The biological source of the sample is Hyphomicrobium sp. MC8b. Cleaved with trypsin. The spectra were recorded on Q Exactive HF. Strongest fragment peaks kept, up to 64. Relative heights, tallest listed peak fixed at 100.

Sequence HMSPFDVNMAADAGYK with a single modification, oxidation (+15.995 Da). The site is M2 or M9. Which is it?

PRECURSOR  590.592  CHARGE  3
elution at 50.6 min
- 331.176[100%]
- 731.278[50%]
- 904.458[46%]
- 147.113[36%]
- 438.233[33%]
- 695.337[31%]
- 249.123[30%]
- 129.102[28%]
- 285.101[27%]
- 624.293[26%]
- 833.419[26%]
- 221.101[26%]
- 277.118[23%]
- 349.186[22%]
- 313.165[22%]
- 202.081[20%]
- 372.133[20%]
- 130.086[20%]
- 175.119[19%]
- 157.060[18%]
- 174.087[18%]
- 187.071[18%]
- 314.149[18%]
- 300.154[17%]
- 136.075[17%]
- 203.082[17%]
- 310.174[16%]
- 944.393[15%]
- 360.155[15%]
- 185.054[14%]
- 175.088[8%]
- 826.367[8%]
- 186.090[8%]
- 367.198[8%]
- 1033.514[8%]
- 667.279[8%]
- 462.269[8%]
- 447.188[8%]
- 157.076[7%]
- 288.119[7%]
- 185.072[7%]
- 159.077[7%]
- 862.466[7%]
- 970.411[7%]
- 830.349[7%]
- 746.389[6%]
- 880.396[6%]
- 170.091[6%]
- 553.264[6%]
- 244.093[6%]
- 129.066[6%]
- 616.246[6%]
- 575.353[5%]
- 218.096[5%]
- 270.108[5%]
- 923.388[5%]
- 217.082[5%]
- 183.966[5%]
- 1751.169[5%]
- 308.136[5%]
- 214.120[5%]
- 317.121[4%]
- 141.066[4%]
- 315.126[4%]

It is M2, and not M9, that fits b2 at 285.101, b3 at 372.133 and b6 at 731.278. The site turns out to be M2: HM[Oxidation]SPFDVNMAADAGYK.

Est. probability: 99%
Ion assignments: 129.102 = y1-H2O | 130.086 = y1-NH3 | 136.075 = Imm-Y | 147.113 = y1 | 221.101 = b2-CH4SO | 244.093 = int(DAG) | 285.101 = b2 | 308.136 = b3-CH4SO | 310.174 = y2 | 349.186 = y3-H2O | 360.155 = int(PFD) | 367.198 = y3 | 372.133 = b3 | 438.233 = y4 | 447.188 = int(SPFD) | 553.264 = y5 | 616.246 = b5 | 624.293 = y6 | 667.279 = b6-CH4SO | 695.337 = y7 | 731.278 = b6 | 826.367 = y8 | 830.349 = b7 | 880.396 = b8-CH4SO | 923.388 = y9-NH3 | 944.393 = b8